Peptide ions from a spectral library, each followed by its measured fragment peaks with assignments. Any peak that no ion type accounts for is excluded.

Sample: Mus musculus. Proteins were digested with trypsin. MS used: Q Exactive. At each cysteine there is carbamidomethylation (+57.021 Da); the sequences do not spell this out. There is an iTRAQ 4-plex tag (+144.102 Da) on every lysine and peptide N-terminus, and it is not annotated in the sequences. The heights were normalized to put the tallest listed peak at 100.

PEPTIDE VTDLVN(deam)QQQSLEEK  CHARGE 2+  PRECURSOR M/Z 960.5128
145.108;26 [whole tag]
201.123;5 [internal SL]
216.182;8 [a1]
229.118;5 [internal DL]
244.093;6 [internal N(deam)Q]
244.177;12 [b1]
257.124;4 [internal QQ]
274.188;4 [y1-NH3]
291.215;42 [y1]
328.187;2 [internal DLV]
345.224;6 [b2]
372.154;3 [internal N(deam)QQ]
402.247;9 [y2-H2O]
420.258;20 [y2]
442.241;6 [b3-H2O]
460.252;100 [b3]
531.289;11 [y3-H2O]
545.341;8 [a4]
549.301;12 [y3]
555.327;2 [b4-H2O]
573.336;25 [b4]
662.385;9 [y4]
672.404;6 [b5]
731.406;2 [y5-H2O]
749.416;15 [y5]
769.419;2 [b6-H2O]
787.434;8 [b6]
860.446;5 [y6-NH3]
877.471;3 [y6]
915.489;4 [b7]
988.510;3 [y7-NH3]
1116.569;4 [y8-NH3]
1133.590;3 [y8]
1248.614;3 [y9]
Confidence in the match: 0.99